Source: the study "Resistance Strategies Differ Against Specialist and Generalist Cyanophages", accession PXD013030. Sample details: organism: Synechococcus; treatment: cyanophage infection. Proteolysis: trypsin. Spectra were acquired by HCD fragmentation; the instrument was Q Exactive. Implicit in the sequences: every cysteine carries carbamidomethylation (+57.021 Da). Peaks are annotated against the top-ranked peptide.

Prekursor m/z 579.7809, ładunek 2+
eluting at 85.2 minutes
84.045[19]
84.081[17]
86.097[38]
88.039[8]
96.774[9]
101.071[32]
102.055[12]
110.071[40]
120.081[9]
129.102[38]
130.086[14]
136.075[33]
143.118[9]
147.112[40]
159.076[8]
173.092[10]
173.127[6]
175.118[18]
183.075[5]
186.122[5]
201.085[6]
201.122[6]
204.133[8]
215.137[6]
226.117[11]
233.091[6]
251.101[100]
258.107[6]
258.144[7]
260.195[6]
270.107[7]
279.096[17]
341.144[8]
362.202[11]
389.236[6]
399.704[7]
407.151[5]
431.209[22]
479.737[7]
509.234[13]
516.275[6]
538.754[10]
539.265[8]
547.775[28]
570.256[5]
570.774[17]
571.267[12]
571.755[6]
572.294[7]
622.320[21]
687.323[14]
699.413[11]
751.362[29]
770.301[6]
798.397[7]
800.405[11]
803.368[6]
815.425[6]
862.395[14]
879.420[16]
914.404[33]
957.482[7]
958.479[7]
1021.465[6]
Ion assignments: {"84.045": "E-H2O immonium", "86.097": "L/I immonium", "88.039": "D immonium", "102.055": "a1", "110.071": "H immonium", "173.092": "a2", "175.118": "y1", "183.075": "b2-H2O", "201.085": "b2", "270.107": "b3-H2O", "341.144": "b4-H2O", "479.737": "y8++", "570.774": "prec-H2O++", "571.267": "prec-NH3++", "572.294": "y4", "687.323": "y5", "800.405": "y6", "958.479": "y8"}
Sequences that fit:
1) EASALDLM(ox)HR (almost certain, 99%)
Modified residues: oxidation on M8
Formula: C47H79N15O17S
Calculated mass: 1157.5499 Da
Precursor error: -2.3 ppm
Matched intensity: 26%
Bond coverage: 5 of 9
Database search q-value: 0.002
Measured neutral mass: 1157.547 Da
Residues the ladder does not order: E1-A2, S3-A4, L7-H9
Probably co-isolated: DYQELM(ox)NTK, charge 2, m/z 579.26; its peaks: y1 147.112, b2 279.096, y3 362.202, b3 407.151, y4 509.234, y5 622.320, y6 751.362, y7 879.420